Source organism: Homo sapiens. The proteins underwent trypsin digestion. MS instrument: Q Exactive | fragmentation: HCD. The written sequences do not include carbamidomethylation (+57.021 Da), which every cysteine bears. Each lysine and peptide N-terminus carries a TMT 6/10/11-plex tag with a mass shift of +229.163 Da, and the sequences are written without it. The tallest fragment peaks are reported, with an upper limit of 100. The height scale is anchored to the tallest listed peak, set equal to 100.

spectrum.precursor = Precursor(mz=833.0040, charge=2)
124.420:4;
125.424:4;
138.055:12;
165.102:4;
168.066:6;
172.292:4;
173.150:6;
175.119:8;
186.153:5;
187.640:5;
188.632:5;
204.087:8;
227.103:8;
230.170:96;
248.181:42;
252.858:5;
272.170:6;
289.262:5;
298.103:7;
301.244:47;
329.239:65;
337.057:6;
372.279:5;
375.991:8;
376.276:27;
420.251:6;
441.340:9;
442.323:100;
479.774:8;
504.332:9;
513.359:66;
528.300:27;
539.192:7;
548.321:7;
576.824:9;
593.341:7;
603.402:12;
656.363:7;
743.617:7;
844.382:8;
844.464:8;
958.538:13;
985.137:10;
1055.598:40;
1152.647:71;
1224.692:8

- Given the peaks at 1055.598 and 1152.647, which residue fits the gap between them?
  Observed difference: 97.049. Matching residue: proline (P). Residue mass: 97.053.

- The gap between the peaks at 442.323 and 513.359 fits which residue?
  The distance between the peaks is 71.036, which fits the residue mass of alanine (A), 71.037.

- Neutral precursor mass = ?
  It is 1663.993 Da, since (m/z − 1.00728) × 2 gives that value.

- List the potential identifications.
  VLAPPPEEVQK, confident

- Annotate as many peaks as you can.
  227.103 [internal-PE], 230.170 [whole tag], 301.244 [a1], 329.239 [b1], 376.276 [y1], 442.323 [b2], 479.774 [y6²⁺], 504.332 [y2], 513.359 [b3], 528.300 [y7²⁺], 576.824 [y8²⁺], 603.402 [y3], 844.464 [y5-NH3], 958.538 [y6], 1055.598 [y7], 1152.647 [y8]

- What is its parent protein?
  Nuclear receptor-binding protein 2 (NRBP2, Q9NSY0), residues 396 to 406.

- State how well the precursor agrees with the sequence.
  The calculated m/z equals 833.0030; accordingly, the error equals +1.2 ppm.